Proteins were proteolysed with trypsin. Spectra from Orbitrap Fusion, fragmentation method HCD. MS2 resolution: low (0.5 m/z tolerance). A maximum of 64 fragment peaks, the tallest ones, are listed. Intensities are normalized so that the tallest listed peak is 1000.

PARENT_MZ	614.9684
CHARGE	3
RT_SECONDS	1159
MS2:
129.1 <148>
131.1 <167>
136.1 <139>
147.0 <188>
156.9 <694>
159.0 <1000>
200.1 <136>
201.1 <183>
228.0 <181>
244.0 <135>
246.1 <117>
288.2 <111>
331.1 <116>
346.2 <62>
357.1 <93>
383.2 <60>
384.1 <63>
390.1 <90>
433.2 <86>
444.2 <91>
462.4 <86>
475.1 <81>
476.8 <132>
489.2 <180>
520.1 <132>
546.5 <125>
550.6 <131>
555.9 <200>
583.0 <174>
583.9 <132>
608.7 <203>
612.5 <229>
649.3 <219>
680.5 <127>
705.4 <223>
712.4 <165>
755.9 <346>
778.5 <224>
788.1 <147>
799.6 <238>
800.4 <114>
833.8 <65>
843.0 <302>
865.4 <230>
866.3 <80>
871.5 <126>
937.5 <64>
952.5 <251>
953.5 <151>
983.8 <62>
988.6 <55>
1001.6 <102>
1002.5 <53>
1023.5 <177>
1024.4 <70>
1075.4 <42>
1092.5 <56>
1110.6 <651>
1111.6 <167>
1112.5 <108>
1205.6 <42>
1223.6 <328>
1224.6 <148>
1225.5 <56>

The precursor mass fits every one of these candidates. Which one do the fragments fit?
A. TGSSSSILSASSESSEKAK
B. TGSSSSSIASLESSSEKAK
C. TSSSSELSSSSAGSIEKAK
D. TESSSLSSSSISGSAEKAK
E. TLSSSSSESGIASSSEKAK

A, that is, TGSSSSILSASSESSEKAK. For the b and y ions, the match counts are 22 for A, 14 for B, 8 for C, 8 for D and 7 for E.

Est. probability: 99%
Matched peaks: y1-H2O at 129.1, a2 at 131.1, y1 at 147.0, b2 at 159.0, y2-H2O at 200.1, y2-NH3 at 201.1, b3-H2O at 228.0, b3 at 246.1, y3 at 346.2, y8²⁺ at 433.2, y9²⁺ at 476.8, y11²⁺ at 555.9, y12²⁺ at 612.5, y6 at 649.3, a8 at 705.4, y14²⁺ at 712.4, y15²⁺ at 755.9, y7 at 778.5, y16²⁺ at 799.6, y17-H2O²⁺ at 833.8, y17²⁺ at 843.0, y8 at 865.4, y8 isotope at 866.3, y18²⁺ at 871.5, y9 at 952.5, y9 isotope at 953.5, y10 at 1023.5, y10 isotope at 1024.4, y11-H2O at 1092.5, y11 at 1110.6, y11 isotope at 1111.6, y12-H2O at 1205.6, y12 at 1223.6, y12 isotope at 1224.6